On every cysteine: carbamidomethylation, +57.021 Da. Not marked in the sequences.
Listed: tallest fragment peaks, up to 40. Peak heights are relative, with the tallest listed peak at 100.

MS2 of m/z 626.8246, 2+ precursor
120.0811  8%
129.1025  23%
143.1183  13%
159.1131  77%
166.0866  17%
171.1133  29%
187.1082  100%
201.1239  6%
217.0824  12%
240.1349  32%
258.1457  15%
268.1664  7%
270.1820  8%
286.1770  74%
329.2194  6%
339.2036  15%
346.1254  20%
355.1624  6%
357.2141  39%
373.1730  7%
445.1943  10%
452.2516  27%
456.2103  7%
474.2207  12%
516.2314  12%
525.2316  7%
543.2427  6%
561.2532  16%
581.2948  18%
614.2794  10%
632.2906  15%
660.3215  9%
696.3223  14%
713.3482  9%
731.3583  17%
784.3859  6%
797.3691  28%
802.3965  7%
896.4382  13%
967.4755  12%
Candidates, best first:
1. SVVAVTDEKSAF: 0.99
Modifications: none; Molecular formula: C55H89N13O20; Calculated monoisotopic mass: 1251.6347 Da; Precursor mass error: -0.0 ppm; Share of listed intensity explained: 81%; Bonds covered: 8 of 11; Source protein: Malate dehydrogenase, cytoplasmic (mdh-1, Q9UAV5); Position in protein: 67-78; Measured neutral mass: 1251.635 Da
Annotation:
mz,ion
120.0811,F immonium
143.1183,int. VA-CO
159.1131,a(2)
166.0866,y(1)
171.1133,int. VA
187.1082,b(2)
201.1239,int. VT
217.0824,int. TD
240.1349,int. EK-H2O
258.1457,int. EK
268.1664,b(3)-H2O
270.1820,int. VVA
286.1770,b(3)
329.2194,a(4)
339.2036,b(4)-H2O
346.1254,int. TDE
355.1624,int. DEK-H2O
357.2141,b(4)
373.1730,int. DEK
445.1943,int. VTDE
452.2516,y(4)
474.2207,int. TDEK
581.2948,y(5)
696.3223,y(6)
797.3691,y(7)
896.4382,y(8)
967.4755,y(9)

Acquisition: The sample is from Caenorhabditis elegans. Recorded for this sample: strain: syp-4::ha(ie29); gfp::cosa-1(meIs8); genotype: HA-tagged SYP-4, GFP-tagged COSA-1; material: meiotic nuclei from germline; time: young adult (48 hours after L1); medium: peptone-enriched nematode growth medium with E. coli OP50; treatment: bait: anti-HA antibody (SYP-4::HA); extract: anti-HA immunoprecipitation, in-gel digestion. Cleavage enzyme: chymotrypsin.